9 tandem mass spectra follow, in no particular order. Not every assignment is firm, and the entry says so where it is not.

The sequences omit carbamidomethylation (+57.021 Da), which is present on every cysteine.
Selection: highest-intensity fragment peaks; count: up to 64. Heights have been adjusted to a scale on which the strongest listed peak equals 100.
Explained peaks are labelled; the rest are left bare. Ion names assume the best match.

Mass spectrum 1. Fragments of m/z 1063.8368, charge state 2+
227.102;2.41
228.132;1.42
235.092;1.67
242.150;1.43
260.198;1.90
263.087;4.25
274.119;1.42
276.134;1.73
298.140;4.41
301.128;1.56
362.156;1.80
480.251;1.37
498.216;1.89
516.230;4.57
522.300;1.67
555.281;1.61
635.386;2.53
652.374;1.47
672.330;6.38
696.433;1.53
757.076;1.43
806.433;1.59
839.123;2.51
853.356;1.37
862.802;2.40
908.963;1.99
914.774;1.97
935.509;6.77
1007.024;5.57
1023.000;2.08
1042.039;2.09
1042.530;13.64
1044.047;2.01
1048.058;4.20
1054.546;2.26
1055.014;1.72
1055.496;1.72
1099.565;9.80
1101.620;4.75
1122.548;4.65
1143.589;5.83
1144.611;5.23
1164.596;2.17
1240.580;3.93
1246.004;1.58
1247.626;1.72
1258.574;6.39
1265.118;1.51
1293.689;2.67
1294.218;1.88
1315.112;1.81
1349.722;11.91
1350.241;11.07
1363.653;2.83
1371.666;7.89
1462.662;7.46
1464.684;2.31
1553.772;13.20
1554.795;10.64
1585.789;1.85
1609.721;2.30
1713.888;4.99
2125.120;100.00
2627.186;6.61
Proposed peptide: unknown
Measured neutral mass: 2125.659 Da

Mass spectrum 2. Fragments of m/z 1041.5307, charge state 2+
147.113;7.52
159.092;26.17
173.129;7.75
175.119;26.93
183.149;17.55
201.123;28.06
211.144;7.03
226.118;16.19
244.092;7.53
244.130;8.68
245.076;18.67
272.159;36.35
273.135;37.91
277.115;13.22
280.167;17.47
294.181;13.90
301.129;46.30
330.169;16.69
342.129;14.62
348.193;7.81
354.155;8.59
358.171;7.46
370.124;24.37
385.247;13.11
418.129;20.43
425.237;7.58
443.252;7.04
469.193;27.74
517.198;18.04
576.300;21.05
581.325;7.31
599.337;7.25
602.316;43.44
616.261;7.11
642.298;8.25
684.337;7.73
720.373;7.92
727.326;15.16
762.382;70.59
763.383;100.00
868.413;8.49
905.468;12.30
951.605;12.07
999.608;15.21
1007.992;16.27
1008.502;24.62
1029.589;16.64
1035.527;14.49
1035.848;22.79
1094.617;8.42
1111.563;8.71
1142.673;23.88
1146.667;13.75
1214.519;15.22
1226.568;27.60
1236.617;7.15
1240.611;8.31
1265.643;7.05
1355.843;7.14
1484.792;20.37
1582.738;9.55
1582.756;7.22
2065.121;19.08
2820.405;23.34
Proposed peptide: unassigned
Measured neutral mass: 2081.047 Da

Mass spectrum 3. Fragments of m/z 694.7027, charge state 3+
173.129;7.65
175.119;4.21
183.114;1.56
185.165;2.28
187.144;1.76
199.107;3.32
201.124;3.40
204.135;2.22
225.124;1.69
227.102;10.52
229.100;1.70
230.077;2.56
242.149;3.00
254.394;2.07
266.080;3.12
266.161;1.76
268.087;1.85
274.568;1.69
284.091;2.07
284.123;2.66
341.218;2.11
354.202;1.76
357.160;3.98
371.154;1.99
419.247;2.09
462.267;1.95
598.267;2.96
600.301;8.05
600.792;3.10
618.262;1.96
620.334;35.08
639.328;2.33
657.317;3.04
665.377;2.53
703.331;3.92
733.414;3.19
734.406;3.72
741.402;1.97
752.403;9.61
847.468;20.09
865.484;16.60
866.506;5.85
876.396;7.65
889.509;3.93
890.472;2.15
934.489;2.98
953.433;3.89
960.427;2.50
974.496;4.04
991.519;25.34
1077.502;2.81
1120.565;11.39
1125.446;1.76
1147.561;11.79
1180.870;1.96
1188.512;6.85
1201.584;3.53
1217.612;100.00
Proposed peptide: none found
Measured neutral mass: 2081.086 Da

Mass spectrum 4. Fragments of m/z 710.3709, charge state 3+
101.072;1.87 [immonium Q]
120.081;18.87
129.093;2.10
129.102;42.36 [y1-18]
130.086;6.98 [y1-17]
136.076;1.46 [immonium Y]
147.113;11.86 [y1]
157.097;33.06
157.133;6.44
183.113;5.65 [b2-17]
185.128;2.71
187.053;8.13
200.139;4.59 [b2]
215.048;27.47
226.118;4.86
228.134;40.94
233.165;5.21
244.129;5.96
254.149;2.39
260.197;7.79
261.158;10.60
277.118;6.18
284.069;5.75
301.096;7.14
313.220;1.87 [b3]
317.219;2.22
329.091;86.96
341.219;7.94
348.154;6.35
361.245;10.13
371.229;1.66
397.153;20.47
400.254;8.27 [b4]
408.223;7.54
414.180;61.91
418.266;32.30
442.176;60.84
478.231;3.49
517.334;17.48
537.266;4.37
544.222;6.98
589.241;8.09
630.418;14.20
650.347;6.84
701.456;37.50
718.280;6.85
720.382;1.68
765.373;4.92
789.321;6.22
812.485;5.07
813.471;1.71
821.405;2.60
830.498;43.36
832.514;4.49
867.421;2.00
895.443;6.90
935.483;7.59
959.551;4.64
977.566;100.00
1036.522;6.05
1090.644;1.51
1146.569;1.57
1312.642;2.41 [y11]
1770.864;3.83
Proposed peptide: KALSGMKTISQM[Oxidation]LVYDEAK [very low]
Measured neutral mass: 2128.091 Da

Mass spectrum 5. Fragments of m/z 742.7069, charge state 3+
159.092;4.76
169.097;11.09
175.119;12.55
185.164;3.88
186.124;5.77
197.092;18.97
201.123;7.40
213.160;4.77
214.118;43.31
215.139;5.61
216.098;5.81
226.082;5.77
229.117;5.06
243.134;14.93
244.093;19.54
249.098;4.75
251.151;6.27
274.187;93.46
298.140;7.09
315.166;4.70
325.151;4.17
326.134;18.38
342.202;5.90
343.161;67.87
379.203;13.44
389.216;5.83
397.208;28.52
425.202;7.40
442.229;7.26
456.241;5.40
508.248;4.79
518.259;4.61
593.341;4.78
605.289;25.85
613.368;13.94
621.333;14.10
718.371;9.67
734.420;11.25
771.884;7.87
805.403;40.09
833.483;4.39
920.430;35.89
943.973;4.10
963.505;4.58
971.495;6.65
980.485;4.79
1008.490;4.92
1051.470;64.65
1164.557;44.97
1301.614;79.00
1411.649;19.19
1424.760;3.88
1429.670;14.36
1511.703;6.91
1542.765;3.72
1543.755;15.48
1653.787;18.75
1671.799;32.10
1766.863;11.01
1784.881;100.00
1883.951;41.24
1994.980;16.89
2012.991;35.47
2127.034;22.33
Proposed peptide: no peptide assigned
Measured neutral mass: 2225.099 Da

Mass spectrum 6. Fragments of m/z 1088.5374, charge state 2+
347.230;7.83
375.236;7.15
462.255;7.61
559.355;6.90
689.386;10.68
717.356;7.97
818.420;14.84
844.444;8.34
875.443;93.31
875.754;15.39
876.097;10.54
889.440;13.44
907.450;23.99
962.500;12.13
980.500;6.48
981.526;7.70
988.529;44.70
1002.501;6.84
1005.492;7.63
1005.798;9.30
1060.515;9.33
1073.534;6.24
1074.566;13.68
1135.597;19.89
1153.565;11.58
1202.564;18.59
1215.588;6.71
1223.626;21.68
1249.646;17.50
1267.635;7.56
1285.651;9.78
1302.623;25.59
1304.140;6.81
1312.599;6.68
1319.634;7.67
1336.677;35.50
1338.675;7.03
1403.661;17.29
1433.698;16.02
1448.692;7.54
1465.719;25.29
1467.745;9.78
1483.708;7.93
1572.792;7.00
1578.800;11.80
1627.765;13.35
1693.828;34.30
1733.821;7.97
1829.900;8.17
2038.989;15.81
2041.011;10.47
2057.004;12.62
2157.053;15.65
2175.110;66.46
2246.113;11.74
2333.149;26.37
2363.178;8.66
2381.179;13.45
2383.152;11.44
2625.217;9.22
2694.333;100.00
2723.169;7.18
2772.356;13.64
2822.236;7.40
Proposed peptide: unknown
Measured neutral mass: 2175.060 Da

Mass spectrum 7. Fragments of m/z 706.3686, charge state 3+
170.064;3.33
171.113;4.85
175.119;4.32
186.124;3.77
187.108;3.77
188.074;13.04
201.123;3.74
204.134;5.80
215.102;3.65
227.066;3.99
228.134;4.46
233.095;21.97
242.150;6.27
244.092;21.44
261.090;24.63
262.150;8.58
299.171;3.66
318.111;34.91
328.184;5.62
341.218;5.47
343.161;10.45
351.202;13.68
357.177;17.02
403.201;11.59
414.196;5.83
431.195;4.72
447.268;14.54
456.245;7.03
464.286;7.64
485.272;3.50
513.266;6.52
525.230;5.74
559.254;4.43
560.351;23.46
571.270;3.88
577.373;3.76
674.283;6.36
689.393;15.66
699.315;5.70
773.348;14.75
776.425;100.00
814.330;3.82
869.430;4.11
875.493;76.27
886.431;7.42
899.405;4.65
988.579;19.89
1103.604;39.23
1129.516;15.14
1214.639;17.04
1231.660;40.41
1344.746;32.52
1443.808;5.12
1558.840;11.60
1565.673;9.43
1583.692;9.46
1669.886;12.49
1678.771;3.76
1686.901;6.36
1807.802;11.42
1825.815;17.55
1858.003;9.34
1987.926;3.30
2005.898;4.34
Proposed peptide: unidentified
Measured neutral mass: 2116.084 Da

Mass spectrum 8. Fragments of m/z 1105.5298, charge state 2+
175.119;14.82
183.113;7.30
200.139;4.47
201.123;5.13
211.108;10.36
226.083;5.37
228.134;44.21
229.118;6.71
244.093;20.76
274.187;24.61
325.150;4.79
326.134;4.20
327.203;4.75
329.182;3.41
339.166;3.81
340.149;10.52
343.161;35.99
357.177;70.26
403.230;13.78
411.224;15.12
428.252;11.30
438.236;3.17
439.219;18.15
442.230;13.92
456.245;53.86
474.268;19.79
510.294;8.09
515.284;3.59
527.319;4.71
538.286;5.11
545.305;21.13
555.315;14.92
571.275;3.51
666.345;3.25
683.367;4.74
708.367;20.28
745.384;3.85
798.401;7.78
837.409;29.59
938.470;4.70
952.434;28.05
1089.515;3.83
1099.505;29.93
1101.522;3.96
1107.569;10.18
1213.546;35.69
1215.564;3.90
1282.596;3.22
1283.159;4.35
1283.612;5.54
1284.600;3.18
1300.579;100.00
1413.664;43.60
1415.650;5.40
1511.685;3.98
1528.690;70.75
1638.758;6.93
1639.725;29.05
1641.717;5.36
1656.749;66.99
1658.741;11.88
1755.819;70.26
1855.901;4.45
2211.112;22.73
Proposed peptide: no confident match
Measured neutral mass: 2209.045 Da

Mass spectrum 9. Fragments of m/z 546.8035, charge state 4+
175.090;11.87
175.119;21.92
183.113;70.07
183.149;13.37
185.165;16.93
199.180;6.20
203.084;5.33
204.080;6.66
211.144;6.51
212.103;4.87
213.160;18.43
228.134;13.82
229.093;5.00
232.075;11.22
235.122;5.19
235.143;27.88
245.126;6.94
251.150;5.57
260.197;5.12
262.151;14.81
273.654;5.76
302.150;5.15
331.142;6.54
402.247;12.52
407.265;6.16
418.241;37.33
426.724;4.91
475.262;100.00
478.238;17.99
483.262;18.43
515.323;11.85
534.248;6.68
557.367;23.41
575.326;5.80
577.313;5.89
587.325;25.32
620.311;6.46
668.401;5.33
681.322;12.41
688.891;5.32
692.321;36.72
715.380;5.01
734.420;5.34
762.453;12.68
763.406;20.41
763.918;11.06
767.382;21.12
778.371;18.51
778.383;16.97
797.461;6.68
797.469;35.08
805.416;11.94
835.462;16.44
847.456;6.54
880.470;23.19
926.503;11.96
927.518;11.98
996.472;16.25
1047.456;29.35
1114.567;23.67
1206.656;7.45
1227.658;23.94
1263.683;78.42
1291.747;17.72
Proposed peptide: unknown
Measured neutral mass: 2183.185 Da

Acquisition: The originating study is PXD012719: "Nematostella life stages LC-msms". Taxonomy: Nematostella vectensis. Proteolysis was carried out with trypsin. Acquired on Q Exactive. The software merged each recognised isotope cluster into one peak at charge 1.